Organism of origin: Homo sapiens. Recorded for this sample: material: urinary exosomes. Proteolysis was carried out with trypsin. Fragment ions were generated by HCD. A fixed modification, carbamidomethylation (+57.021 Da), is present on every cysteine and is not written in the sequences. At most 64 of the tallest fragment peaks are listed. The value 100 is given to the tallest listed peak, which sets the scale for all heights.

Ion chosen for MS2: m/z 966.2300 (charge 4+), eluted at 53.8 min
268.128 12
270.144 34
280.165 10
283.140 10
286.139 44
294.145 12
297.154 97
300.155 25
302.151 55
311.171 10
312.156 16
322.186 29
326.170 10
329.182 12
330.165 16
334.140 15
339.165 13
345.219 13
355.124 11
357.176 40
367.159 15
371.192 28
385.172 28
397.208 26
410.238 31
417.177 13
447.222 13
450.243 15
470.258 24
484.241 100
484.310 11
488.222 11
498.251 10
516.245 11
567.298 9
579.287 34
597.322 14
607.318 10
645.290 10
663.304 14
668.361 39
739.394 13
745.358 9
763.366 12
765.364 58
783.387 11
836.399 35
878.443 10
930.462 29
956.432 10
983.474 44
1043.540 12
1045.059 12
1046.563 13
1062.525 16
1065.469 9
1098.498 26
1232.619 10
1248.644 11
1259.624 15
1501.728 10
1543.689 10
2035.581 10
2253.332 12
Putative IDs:
* VMAVDALASSHPLSTPASEINTPAQ(+0.98)ISELFDAISYSK | 60%
* VMAVDALASSHPLSTPASEIN(+0.98)TPAQISELFDAISYSK | 25%
* VMAVDALASSHPLSTPASEINTPAQISELFDAISYSK picked at isotope +1 | 10%
Protein: Aminopeptidase N (ANPEP, P15144) | Protein positions: 443-479 | Measured neutral mass: 3860.891 Da
Interpreted peaks (first sequence): 397.208 (y3), 484.241 (y4), 597.322 (y5), 668.361 (y6), 783.387 (y7), 930.462 (y8), 1043.540 (y9), 1259.624 (y11), 1501.728 (y13), 302.151 (b3), 516.245 (b5), 326.170 (y6-NH3++), 270.144 (int TPA), 286.139 (int AVD), 300.155 (int DAL), 311.171 (int INT-H2O), 312.156 (int SEI-H2O), 329.182 (int INT), 330.165 (int SEI), 334.140 (int FDA), 339.165 (int EIN-H2O), 357.176 (int EIN), 371.192 (int DALA), 385.172 (int PASE), 417.177 (int MAVD), 447.222 (int LFDA)